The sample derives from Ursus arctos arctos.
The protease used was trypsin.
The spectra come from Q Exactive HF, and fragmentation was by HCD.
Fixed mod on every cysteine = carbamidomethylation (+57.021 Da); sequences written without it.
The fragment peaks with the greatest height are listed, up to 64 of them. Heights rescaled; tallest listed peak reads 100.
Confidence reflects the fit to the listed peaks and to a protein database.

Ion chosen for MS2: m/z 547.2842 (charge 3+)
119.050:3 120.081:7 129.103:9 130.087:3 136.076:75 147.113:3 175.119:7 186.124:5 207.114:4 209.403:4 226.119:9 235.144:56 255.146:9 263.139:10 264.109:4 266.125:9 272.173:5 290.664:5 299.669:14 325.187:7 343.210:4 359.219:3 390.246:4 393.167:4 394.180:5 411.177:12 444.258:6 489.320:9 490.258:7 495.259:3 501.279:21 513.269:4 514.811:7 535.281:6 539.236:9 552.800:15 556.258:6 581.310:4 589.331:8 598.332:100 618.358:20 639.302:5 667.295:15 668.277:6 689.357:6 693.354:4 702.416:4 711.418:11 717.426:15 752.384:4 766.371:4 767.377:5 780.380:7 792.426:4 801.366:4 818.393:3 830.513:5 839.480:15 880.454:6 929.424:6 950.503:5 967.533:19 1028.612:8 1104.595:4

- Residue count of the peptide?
  Number of residues: 14.

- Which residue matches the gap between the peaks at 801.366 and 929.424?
  Observed 128.058, residue mass 128.059, matched to glutamine (Q).

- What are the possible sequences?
  * YVSWHQQLPGTAPR, 99%

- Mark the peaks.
  * 598.332 = y6
* 136.076 = imm(Y)
* 235.144 = a2
* 501.279 = y5
* 967.533 = y9
* 552.800 = y10(2+)
* 839.480 = y8
* 299.669 = y6(2+)
* 411.177 = internal SWH
* 711.418 = y7
* 263.139 = b2
* 255.146 = y2-NH3
* 266.125 = internal HQ
* 539.236 = internal SWHQ
* 175.119 = y1
* 929.424 = b7
* 689.357 = y12(2+)
* 444.258 = y4
* 272.173 = y2
* 950.503 = y9-NH3
* 290.664 = y6-H2O(2+)
* 581.310 = y6-NH3
* 1104.595 = y10
* 393.167 = internal SWH-H2O
* 801.366 = b6
* 343.210 = y3